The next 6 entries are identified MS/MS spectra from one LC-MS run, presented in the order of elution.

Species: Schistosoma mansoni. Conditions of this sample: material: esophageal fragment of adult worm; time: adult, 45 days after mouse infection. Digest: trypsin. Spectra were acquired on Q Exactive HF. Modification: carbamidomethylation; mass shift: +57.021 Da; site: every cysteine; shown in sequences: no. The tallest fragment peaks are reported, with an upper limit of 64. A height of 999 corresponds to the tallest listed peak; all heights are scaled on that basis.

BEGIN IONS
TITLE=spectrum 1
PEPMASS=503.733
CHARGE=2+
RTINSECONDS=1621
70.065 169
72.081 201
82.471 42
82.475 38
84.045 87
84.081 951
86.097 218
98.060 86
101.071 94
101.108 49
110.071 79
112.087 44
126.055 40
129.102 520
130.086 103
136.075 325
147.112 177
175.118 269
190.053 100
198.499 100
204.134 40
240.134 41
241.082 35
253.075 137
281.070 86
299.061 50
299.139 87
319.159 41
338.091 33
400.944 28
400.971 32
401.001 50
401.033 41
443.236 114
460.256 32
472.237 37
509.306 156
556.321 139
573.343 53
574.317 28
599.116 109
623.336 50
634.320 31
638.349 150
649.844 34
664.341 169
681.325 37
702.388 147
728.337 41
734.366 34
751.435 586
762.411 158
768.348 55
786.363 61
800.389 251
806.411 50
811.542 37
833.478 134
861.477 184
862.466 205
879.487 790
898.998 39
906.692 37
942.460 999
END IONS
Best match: (+42.01)-M(+15.99)DELRER 0.90
Matched intensity: 17%; Cleavages seen: 5 of 6; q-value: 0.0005; Residues the ladder does not order: R5-E6
Fragment annotation: 175.118 [y1] | 800.389 [y6-NH3] | 86.097 [immonium L/I] | 702.388 [y5] | 556.321 [y4-NH3] | 443.236 [y3-NH3] | 190.053 [b1] | 84.045 [immonium E-H2O] | 768.348 [b6-CH4SO] | 573.343 [y4] | 112.087 [immonium R-NH3] | 241.082 [b2-CH4SO] | 460.256 [y3]

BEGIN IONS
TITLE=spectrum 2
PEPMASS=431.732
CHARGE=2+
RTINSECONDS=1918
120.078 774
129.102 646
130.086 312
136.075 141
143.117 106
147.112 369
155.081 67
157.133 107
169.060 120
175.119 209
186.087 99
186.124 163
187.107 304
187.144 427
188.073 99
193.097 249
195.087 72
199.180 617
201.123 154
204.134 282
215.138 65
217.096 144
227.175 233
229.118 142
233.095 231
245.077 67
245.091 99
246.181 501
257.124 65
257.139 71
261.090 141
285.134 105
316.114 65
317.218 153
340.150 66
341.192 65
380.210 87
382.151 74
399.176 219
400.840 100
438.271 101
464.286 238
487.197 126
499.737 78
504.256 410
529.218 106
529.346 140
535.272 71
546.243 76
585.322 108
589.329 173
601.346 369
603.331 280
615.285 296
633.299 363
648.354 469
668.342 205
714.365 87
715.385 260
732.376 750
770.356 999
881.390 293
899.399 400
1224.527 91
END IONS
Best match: FNHFLGK 0.99
Matched intensity: 31%; Cleavages seen: 6 of 6; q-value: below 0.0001; Residues the ladder does not order: none
Fragment annotation: 120.078 [immonium F] | 129.102 [y1-H2O] | 147.112 [y1] | 601.346 [y5] | 130.086 [y1-NH3] | 187.107 [y2-NH3] | 204.134 [y2] | 715.385 [y6] | 464.286 [y4] | 399.176 [b3] | 186.124 [y2-H2O] | 317.218 [y3] | 529.218 [b4-NH3] | 245.091 [b2-NH3] | 546.243 [b4] | 382.151 [b3-NH3]

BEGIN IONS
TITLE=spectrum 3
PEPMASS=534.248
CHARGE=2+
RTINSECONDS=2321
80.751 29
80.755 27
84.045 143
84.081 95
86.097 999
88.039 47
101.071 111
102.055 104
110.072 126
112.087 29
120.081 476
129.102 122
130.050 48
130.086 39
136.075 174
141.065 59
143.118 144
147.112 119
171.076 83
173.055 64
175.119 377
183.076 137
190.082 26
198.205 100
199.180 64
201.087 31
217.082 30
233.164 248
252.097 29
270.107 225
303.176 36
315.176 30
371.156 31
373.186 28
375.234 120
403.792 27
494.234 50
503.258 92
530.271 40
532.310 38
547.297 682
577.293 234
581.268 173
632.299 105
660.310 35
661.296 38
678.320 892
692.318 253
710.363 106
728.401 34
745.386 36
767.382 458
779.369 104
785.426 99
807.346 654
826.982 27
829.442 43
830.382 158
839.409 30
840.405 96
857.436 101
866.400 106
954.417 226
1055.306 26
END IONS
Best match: DGQGYPFQR 0.99
Matched intensity: 29%; Cleavages seen: 6 of 8; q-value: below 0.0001; Residues the ladder does not order: D1-G2, P6-F7
Fragment annotation: 547.297 [y4] | 120.081 [immonium F] | 767.382 [y6] | 175.119 [y1] | 136.075 [immonium Y] | 84.045 [immonium Q-NH3] | 101.071 [immonium Q] | 710.363 [y5] | 173.055 [b2] | 88.039 [a1] | 530.271 [y4-NH3] | 303.176 [y2] | 112.087 [immonium R-NH3] | 373.186 [int(PFQ)]
Looks chimeric with: LFDDSDTVR, 2+, precursor 534.25. Ions: 375.234 [y3] | 577.293 [y5] | 692.318 [y6] | 807.346 [y7] | 954.417 [y8]

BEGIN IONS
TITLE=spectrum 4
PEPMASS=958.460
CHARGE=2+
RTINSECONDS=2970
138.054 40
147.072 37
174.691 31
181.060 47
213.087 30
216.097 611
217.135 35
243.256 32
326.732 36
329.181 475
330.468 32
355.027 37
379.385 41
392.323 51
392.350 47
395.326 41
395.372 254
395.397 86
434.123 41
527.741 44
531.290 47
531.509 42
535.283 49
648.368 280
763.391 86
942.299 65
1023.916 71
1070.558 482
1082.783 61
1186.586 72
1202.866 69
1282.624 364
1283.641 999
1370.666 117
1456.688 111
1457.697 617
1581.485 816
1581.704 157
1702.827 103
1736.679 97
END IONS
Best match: SQLMSSPDLGHDLSSVSR 0.90
Matched intensity: 36%; Cleavages seen: 8 of 17; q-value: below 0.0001; Residues the ladder does not order: S1-Q2, P7-D8, L9-H11, S14-R18
Fragment annotation: 216.097 [b2] | 1070.558 [y10] | 329.181 [b3] | 1282.624 [y12] | 648.368 [y6] | 1456.688 [y14] | 763.391 [y7] | 535.283 [y5]

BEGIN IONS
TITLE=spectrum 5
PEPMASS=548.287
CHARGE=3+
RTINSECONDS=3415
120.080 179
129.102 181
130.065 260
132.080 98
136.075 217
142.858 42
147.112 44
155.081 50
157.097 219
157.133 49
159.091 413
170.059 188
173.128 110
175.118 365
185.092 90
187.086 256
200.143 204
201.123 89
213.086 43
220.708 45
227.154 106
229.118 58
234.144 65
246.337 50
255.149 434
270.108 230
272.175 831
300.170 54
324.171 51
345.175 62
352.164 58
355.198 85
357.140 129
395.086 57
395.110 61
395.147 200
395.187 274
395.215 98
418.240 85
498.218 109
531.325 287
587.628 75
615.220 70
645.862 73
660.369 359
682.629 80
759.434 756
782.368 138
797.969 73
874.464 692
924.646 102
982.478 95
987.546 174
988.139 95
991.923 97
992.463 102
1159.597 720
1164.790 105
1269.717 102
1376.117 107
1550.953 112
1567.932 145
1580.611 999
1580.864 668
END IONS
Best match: WISPGDLDVEIKDR 0.99
Matched intensity: 42%; Cleavages seen: 9 of 13; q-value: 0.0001; Residues the ladder does not order: W1-I2, S3-P4, G5-D6, K12-D13
Fragment annotation: 272.175 [a2] | 759.434 [y6] | 1159.597 [y10] | 874.464 [y7] | 159.091 [immonium W] | 175.118 [y1] | 660.369 [y5] | 531.325 [y4] | 270.108 [int(PGD)] | 987.546 [y8] | 357.140 [int(SPGD)] | 498.218 [int(PGDLD)] | 418.240 [y3] | 355.198 [int(ISPG)] | 300.170 [b2]

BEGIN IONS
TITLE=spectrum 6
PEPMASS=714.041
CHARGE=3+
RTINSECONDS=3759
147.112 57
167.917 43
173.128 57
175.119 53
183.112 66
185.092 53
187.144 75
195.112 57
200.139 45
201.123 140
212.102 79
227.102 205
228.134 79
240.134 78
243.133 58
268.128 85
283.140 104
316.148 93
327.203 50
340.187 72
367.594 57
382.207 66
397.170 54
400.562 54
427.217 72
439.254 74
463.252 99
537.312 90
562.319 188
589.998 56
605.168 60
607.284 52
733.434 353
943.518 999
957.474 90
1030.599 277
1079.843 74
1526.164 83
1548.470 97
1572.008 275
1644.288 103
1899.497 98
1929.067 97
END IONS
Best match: SDISPELVNIEPNAVVSASAK 0.90
Matched intensity: 41%; Cleavages seen: 5 of 20; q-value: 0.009; Residues the ladder does not order: S1-I3, S4-E11, P12-V15, S17-A20
Fragment annotation: 943.518 [y10] | 562.319 [y6] | 201.123 [y2-NH3] | 283.140 [int(PNA)] | 463.252 [y5] | 316.148 [b3] | 439.254 [int(PELV)] | 427.217 [int(ISPE)] | 340.187 [int(PEL)] | 382.207 [int(PNAV)] | 147.112 [y1] | 327.203 [int(LVN)] | 200.139 [y2-H2O]